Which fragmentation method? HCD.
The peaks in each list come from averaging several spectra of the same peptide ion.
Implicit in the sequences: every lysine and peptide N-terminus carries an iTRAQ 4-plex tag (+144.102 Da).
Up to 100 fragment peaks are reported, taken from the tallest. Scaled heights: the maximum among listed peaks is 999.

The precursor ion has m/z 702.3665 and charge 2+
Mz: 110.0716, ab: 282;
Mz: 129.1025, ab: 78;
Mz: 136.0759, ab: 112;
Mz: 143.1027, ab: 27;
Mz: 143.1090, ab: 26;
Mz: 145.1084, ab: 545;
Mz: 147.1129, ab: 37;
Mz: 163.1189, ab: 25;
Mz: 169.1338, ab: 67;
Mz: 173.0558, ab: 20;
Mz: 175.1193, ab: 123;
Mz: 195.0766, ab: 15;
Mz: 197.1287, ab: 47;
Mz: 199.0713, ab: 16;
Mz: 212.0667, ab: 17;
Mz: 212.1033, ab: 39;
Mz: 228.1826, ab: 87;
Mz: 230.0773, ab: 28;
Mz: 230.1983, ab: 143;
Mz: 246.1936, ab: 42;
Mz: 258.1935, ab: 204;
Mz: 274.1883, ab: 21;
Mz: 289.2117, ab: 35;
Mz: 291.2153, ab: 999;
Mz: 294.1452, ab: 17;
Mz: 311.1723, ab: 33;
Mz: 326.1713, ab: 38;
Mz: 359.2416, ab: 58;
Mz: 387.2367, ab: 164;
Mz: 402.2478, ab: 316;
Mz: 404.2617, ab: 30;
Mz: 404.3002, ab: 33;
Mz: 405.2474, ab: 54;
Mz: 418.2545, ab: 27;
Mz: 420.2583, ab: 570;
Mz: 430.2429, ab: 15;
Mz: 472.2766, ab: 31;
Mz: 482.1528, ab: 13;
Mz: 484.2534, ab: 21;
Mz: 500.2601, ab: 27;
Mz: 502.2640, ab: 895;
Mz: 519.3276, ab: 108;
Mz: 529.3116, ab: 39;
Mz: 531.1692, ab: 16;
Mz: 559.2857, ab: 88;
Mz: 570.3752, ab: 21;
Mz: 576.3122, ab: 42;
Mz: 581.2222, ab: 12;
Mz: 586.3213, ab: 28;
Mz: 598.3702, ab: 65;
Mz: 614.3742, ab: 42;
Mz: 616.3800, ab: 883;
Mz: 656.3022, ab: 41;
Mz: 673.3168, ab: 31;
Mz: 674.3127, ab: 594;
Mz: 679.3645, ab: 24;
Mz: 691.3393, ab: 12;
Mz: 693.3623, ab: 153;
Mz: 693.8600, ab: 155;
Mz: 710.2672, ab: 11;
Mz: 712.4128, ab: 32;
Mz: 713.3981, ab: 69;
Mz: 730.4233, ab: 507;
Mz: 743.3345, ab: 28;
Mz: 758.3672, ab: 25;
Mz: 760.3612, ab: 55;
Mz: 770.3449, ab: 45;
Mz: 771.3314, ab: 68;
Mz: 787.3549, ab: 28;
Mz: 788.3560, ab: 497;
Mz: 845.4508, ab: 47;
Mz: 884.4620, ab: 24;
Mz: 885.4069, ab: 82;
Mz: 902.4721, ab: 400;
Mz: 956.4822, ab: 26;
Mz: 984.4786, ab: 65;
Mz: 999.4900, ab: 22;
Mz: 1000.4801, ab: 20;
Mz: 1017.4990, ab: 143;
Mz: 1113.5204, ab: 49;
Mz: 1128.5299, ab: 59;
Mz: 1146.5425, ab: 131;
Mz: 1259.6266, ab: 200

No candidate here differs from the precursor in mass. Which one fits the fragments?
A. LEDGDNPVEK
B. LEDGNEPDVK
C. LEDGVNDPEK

LEDGDNPVEK, candidate A. Matched b and y ions per candidate: 18 for A, 11 for B and 12 for C.

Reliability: firm, 99%
Labelled peaks:
mz,ion
145.1084,cleaved tag
169.1338,int(PV-CO)
173.0558,int(DG)
197.1287,int(PV)
212.1033,int(NP)
230.0773,int(DN)
230.1983,a1
258.1935,b1
274.1883,y1-NH3
291.2153,y1
311.1723,int(NPV)
326.1713,int(PVE)
359.2416,a2
387.2367,b2
402.2478,y2-H2O
420.2583,y2
484.2534,b3-H2O
502.2640,b3
519.3276,y3
559.2857,b4
598.3702,y4-H2O
616.3800,y4
656.3022,b5-H2O
674.3127,b5
693.3623,parent-H2O++
693.8600,parent-NH3++
712.4128,y5-H2O
713.3981,y5-NH3
730.4233,y5
760.3612,a6
770.3449,b6-H2O
771.3314,b6-NH3
788.3560,b6
845.4508,y6
884.4620,y7-H2O
885.4069,b7
902.4721,y7
956.4822,a8
984.4786,b8
999.4900,y8-H2O
1000.4801,y8-NH3
1017.4990,y8
1113.5204,b9
1128.5299,y9-H2O
1146.5425,y9